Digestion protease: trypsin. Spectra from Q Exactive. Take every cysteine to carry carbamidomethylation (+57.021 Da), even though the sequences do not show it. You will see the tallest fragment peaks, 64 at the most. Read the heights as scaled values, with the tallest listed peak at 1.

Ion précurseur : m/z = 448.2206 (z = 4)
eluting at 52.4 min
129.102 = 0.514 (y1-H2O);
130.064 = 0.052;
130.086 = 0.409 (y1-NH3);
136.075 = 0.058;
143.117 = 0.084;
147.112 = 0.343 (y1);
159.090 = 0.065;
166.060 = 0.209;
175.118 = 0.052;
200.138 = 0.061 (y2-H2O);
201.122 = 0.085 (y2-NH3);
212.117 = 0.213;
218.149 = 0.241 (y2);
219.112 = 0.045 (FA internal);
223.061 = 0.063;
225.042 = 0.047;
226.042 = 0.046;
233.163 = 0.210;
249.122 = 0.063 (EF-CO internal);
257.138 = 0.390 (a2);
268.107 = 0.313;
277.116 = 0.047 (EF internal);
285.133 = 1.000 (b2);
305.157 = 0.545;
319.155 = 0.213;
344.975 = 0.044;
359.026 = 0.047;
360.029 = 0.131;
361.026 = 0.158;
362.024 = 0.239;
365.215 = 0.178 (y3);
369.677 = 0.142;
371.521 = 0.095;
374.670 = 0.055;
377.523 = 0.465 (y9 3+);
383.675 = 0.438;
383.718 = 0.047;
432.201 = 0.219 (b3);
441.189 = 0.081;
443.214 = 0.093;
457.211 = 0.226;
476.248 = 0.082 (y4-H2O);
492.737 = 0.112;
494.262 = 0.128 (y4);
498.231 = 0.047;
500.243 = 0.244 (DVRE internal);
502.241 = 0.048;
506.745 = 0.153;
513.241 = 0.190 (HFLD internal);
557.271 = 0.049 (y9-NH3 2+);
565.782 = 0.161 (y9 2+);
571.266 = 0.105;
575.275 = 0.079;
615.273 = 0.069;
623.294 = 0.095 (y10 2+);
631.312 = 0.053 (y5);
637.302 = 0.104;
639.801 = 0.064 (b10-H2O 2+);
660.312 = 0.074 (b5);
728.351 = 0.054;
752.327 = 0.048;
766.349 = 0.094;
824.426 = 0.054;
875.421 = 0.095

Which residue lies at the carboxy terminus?
Lysine, written K.

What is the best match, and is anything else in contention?
FHFLDVREDHEFAK, confident

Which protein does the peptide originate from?
Rhodanese-like protein (NITMOv2_1688, A0A0K2GAY3), residues 36 to 49.

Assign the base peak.
The peak at m/z 285.133 comes from b2, that is, the first 2 residues (FH), charge 1+.

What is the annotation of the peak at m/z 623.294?
The peak at m/z 623.294 is the ion y10 2+, which here means the last 10 residues (DVREDHEFAK), charge 2+.